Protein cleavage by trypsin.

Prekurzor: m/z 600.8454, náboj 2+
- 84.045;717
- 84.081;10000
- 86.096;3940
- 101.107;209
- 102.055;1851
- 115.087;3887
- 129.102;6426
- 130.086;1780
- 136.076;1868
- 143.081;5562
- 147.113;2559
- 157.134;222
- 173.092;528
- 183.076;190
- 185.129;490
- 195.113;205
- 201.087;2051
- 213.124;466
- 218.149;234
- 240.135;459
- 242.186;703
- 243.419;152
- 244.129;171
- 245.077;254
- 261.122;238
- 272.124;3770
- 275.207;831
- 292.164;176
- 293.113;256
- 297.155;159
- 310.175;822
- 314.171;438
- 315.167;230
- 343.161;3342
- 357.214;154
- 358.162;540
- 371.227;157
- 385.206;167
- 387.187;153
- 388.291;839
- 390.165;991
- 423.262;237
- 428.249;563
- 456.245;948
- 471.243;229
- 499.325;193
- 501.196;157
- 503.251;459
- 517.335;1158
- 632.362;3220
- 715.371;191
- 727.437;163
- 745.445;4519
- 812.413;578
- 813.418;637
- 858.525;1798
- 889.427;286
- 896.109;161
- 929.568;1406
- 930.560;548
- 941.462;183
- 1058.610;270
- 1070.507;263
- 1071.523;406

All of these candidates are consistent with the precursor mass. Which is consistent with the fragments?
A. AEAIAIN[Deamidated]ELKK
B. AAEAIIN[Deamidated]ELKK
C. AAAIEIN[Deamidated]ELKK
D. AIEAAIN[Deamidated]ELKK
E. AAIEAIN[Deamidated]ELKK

Final answer: B, AAEAIIN[Deamidated]ELKK.

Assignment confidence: confident
Explained peaks: 84.045: Imm-E-H2O; 84.081: Imm-K-NH3; 86.096: Imm-L/I; 101.107: Imm-K; 102.055: Imm-E; 115.087: a_2; 129.102: y_1-H2O; 130.086: y_1-NH3; 143.081: b_2; 147.113: y_1; 157.134: int AI-CO; 173.092: int AE-CO; 183.076: int AE-H2O; 185.129: int AI; 201.087: int AE; 242.186: int LK; 244.129: a_3; 245.077: int N[Deamidated]E; 272.124: b_3; 275.207: y_2; 314.171: int EAI; 315.167: a_4; 343.161: b_4; 358.162: int IN[Deamidated]E; 371.227: int ELK; 385.206: int AEAI; 388.291: y_3; 428.249: a_5; 456.245: b_5; 471.243: int IIN[Deamidated]E; 499.325: y_4-H2O; 517.335: y_4; 632.362: y_5; 727.437: y_6-H2O; 745.445: y_6; 858.525: y_7; 929.568: y_8; 1058.610: y_9